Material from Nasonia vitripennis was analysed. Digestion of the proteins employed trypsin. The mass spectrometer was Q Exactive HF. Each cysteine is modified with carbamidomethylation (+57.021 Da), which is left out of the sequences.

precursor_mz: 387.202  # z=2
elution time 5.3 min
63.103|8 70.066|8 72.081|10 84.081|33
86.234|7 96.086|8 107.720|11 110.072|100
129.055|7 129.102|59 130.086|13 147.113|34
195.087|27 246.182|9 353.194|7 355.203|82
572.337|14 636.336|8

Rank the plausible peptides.
  HGSVM[Oxidation]VK (confidence 99%)

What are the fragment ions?
y1 147.113 | y2 246.182 | y6 636.336 | b2 195.087 | y1-18 129.102 | y1-17 130.086 | y6-64 572.337 | precursor-64^2 355.203 | imm(V) 72.081 | imm(K-17) 84.081 | imm(H) 110.072

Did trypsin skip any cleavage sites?
Count: 0.

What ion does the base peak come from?
m/z 110.072, ion imm(H), the immonium ion of histidine.